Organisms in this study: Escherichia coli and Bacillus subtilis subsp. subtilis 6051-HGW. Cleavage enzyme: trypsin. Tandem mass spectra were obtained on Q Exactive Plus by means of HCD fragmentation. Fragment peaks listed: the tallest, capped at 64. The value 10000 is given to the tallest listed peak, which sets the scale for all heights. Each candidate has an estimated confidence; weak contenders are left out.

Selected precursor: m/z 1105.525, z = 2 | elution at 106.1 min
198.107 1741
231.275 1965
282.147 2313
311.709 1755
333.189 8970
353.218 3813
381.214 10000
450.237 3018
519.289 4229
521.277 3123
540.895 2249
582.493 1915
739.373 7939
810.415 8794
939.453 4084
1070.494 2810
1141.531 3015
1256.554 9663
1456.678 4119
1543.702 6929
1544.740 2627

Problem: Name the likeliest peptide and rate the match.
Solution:
#1 (-17.03)-QAVVSAQSSLDAMEAGYSVGTR (confident)

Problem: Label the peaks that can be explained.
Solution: 282.147 b3, 333.189 y3, 353.218 a4, 381.214 b4, 450.237 b5-H2O, 519.289 y5, 521.277 b6-H2O, 739.373 y7, 810.415 y8, 939.453 y9, 1070.494 y10, 1141.531 y11, 1256.554 y12, 1456.678 y14, 1543.702 y15

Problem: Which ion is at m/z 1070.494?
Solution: The peak at m/z 1070.494 is the ion y10, which here means the last 10 residues (MEAGYSVGTR), charge 1+.

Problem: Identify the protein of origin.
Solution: Outer membrane protein TolC (tolC, P02930, Escherichia coli), residues 368 to 389.

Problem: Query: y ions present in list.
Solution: y3, y5, y7, y8, y9, y10, y11, y12, y14 and y15.